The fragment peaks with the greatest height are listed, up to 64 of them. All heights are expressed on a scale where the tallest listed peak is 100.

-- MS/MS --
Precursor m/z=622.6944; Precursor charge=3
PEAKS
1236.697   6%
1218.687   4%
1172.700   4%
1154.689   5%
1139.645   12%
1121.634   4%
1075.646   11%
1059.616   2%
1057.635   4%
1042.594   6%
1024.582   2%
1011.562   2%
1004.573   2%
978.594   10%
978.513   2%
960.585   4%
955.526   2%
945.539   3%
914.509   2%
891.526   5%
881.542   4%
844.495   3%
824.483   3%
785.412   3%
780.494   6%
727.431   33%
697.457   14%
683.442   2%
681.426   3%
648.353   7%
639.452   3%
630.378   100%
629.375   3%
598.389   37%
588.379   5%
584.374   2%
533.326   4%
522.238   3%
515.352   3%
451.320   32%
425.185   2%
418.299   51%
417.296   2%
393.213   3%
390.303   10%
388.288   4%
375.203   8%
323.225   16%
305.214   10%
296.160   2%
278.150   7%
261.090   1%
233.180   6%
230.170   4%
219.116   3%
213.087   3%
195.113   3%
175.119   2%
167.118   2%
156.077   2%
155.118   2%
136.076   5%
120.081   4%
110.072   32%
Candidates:
#1 [+304.2071]-IPDPPPTM[+15.9949]VFK[+304.2071] | very high
Chemical formula: C75[13C]14H142N14[15N]4O22S
Cleavages seen: 10 of 10
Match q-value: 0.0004
Protein's organism: Python bivittatus
Neutral mass: 1865.061 Da
Order not shown by the fragments: none
Fragment ions:
| m/z | ion |
|---|---|
| 120.081 | imm(F) |
| 167.118 | internal PP-28 |
| 195.113 | internal PP |
| 213.087 | internal PD |
| 278.150 | internal PPT-18 |
| 296.160 | internal PPT |
| 305.214 | tag ion |
| 390.303 | a1 |
| 393.213 | internal PPPT |
| 418.299 | b1 |
| 451.320 | y1 |
| 515.352 | b2 |
| 598.389 | y2 |
| 630.378 | b3 |
| 697.457 | y3 |
| 727.431 | b4 |
| 780.494 | y4-64 |
| 824.483 | b5 |
| 844.495 | y4 |
| 881.542 | y5-64 |
| 945.539 | y5 |
| 978.594 | y6-64 |
| 1004.573 | b7-18 |
| 1024.582 | y6-18 |
| 1042.594 | y6 |
| 1075.646 | y7-64 |
| 1121.634 | y7-18 |
| 1139.645 | y7 |
| 1172.700 | y8-64 |
| 1218.687 | y8-18 |
| 1236.697 | y8 |

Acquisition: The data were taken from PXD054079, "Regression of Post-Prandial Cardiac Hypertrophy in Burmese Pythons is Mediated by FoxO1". The origin of the sample is Python bivittatus. Sample details: material: heart ventricle tissue; mixed: pooled feeding timepoints (TMT multiplex). Proteolysis was carried out with trypsin. Mass spectrometer: Q Exactive HF-X. The peak lists were processed by MaxQuant, which moves fragments of known charge to their 1+ m/z.